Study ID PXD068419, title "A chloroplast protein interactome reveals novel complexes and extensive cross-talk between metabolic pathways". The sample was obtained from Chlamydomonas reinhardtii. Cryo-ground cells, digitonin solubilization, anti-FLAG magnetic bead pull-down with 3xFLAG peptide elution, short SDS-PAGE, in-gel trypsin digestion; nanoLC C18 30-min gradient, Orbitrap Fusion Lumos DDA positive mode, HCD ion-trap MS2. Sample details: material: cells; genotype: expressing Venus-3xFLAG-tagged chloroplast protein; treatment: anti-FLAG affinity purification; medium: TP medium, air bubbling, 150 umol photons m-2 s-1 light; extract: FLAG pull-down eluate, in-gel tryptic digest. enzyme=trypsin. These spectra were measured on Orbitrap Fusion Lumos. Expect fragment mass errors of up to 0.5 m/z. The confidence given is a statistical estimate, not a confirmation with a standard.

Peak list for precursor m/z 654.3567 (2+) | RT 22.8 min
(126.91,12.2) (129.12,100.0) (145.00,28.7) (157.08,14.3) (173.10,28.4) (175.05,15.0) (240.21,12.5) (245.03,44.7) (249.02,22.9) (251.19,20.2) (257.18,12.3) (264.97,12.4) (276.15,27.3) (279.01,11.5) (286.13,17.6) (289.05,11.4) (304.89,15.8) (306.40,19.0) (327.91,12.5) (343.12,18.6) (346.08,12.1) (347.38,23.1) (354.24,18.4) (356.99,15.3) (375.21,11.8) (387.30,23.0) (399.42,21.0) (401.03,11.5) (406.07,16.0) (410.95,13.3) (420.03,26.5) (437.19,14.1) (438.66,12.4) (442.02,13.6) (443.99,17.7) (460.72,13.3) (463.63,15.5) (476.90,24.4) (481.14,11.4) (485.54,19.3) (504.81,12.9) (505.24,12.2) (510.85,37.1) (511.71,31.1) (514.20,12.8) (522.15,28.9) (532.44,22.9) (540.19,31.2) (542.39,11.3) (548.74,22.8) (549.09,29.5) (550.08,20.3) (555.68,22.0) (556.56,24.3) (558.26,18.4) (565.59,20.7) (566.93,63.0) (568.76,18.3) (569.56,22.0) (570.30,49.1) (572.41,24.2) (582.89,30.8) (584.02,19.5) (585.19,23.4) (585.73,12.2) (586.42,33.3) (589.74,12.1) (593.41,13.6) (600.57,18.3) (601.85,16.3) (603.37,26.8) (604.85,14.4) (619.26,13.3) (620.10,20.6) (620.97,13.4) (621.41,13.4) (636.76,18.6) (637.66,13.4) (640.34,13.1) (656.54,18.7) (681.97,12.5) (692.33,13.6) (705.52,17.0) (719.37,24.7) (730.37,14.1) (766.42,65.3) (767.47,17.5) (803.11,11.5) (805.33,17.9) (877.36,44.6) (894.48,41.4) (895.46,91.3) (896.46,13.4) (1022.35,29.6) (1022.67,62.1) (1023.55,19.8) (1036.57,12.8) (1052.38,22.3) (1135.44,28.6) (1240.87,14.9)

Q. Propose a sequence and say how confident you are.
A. TAIKQYQQATR [0.99]

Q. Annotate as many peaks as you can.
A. {"y1": 175.05, "y2": 276.15, "y5": 603.37, "y6": 766.42, "y7": 894.48, "y8": 1022.67, "b2": 173.10, "b3": 286.13, "b5": 542.39, "y1-H2O": 157.08, "y6 13C": 767.47, "y8 13C": 1023.55}

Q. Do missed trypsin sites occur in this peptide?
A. Missed sites: 1, after K4.

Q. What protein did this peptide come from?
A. Geranylgeranyl diphosphate reductase, chloroplastic (CHLRE_01g050950v5, A8HNE8), residues 307 to 317.

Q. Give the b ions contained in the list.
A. b2, b3 and b5.